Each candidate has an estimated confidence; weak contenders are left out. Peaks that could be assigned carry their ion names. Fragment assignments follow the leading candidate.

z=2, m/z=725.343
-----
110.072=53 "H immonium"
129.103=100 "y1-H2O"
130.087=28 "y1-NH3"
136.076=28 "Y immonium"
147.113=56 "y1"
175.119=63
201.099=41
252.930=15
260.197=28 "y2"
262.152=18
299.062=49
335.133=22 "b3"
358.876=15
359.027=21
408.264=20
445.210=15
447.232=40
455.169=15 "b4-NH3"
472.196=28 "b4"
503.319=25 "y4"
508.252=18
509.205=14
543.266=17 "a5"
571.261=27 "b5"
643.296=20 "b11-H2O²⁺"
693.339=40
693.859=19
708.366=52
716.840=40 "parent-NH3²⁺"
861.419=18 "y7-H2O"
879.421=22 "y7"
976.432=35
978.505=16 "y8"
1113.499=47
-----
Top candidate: NGYHVM[Oxidation]NDDKLK
Confidence: 99%
Lower-ranked matches: nothing close
Modifications: oxidation on M6 | Bonds covered: 6 of 11 | From protein: High molecular weight rhoptry protein 2 (RhopH2, C0H571) | Taxon: Plasmodium falciparum | Residues whose order the peaks leave open: N1-Y3, M6-D8, D9-K10

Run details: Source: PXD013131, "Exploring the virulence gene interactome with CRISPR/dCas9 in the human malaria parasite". The sample under study is from Plasmodium falciparum 3D7. Sample details: strain: 3D7. Enzyme used for proteolysis: trypsin. Fragmentation: HCD; instrument: Q Exactive HF-X.